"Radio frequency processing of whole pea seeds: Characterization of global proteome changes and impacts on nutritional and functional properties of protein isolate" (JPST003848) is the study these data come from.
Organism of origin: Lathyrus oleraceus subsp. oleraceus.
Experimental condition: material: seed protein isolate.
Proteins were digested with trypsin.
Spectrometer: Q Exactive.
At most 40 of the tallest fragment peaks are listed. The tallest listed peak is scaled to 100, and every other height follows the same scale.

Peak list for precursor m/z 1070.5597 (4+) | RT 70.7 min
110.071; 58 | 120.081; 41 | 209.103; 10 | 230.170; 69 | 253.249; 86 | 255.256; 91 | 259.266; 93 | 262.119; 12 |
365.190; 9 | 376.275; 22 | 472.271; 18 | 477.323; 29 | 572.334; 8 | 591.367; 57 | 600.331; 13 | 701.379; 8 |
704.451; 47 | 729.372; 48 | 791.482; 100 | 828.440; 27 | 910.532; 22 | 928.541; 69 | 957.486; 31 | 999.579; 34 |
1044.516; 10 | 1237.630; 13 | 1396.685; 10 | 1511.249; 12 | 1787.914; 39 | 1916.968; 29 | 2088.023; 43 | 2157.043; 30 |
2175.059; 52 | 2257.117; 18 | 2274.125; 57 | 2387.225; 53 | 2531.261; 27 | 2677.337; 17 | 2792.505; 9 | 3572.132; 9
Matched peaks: 791.482 [y5] | 928.541 [y6] | 230.170 [whole tag] | 110.071 [imm. H] | 2274.125 [b17] | 591.367 [y3] | 2387.225 [b18] | 2175.059 [b16] | 729.372 [b5] | 704.451 [y4] | 2088.023 [b15] | 120.081 [imm. F] | 1787.914 [b12] | 999.579 [y7] | 957.486 [b7] | 2157.043 [b16-H2O] | 1916.968 [b13] | 477.323 [y2] | 2531.261 [b20] | 828.440 [b6] | 376.275 [y1] | 910.532 [y6-H2O] | 2257.117 [b17-NH3] | 472.271 [b3] | 1237.630 [b19++] | 600.331 [b4] | 262.119 [internal FN] | 209.103 [internal AH] | 1044.516 [b8] | 1396.685 [b22++] | 701.379 [a5] | 572.334 [a4]
Sequence: [TMT6plex]-GGQQEVESEEQK[TMT6plex]EGNSVLSGFNVEFLAHSLNTK[TMT6plex]
Confidence in the match: very strong, 99%
Precursor error: +2.0 ppm
Explained intensity: 77%
Protein: Cupin type-1 domain-containing protein (KIW84_061704, A0A9D4W4Y0)
Residues: 220-252
Residues the ladder does not order: G1-Q3, E9-K12, G14-N15, F21-N22, V23-L26